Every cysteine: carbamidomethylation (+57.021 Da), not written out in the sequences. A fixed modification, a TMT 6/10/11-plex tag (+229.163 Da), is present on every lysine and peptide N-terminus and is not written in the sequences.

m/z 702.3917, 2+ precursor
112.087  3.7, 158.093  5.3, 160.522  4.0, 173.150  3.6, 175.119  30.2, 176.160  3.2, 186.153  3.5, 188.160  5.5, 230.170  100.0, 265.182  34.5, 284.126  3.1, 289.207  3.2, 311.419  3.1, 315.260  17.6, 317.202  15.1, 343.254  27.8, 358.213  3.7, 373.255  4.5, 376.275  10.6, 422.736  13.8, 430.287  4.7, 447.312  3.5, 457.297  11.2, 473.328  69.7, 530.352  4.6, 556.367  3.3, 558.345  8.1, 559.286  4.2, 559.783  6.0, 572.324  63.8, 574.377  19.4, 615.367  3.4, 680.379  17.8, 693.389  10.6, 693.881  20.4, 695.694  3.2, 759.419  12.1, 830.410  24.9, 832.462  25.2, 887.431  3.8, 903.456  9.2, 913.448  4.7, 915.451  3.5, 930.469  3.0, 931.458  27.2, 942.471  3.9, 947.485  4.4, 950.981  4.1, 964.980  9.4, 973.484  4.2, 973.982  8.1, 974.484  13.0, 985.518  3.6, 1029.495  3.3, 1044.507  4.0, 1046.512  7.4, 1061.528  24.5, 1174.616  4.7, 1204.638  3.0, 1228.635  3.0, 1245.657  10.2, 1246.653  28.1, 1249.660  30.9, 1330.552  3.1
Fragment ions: 376.28 [y1], 473.33 [y2], 574.38 [y3], 832.46 [y5], 947.49 [y6], 1061.53 [y7], 343.25 [b1], 457.30 [b2], 572.32 [b3], 830.41 [b5], 931.46 [b6], 556.37 [y3-18], 930.47 [y6-17], 1044.51 [y7-17], 913.45 [b6-18], 315.26 [a1], 903.46 [a6], 693.39 [prec-18^2], 693.88 [prec-17^2], 230.17 [cleaved tag]
ID: INDEETPK
Est. probability: 0.95
Also possible: nothing close
Modified residues: only the fixed ones | Chemical formula: C55[13C]8H104N12[15N]2O21 | Monoisotopic mass: 1402.7710 Da | Precursor error: -1.5 ppm | Explained intensity: 58% | Backbone bonds with an ion: 6 of 7 | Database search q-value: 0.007 | Protein match: Small ubiquitin-related modifier (F4YZJ0) | Location: 66-73 | Precursor neutral mass: 1402.769 Da | Order taken from the database: none

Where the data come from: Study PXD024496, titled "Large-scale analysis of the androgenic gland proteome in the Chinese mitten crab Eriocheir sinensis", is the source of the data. Organism: Eriocheir sinensis. The protease used was trypsin. Setup: Q Exactive HF, HCD.